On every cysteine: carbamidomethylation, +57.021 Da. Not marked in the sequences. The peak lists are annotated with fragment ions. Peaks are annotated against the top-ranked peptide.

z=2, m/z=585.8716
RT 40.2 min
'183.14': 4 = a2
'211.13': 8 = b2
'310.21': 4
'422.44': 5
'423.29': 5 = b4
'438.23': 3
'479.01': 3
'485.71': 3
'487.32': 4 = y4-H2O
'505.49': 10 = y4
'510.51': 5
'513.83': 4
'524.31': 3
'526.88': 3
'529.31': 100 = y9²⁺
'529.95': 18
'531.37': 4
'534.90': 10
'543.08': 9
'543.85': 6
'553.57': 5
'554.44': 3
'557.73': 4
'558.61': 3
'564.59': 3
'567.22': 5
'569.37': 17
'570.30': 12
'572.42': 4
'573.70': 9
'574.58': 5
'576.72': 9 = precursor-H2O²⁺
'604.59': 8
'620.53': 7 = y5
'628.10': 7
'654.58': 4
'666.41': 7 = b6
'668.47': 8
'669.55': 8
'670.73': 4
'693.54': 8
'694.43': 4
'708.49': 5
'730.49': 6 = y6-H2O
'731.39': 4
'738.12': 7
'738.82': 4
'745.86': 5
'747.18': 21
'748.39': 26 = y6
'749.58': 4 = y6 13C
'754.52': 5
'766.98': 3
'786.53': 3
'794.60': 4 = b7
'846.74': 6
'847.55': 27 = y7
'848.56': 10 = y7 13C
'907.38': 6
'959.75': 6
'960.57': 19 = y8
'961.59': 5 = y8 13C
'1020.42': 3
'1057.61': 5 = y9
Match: IPIVQDQLIK[Label:2H(4)] (very high, 99%)
PTMs: a SILAC label on K10; Precursor error: -3.0 ppm; Matched intensity: 48%; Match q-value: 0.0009; Source protein: Heat shock protein 70 homolog LHS1 (LHS1, P36016); Species: Saccharomyces cerevisiae; Observed mass: 1169.729 Da; Stretches of unproven order: L8-K10

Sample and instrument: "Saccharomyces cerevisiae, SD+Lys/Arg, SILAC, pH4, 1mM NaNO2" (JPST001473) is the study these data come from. The specimen is from Saccharomyces cerevisiae. Proteolytic enzyme: trypsin. Which instrument and fragmentation? LTQ Orbitrap and CID. Fragment masses are of low resolution, good to about 0.5 m/z.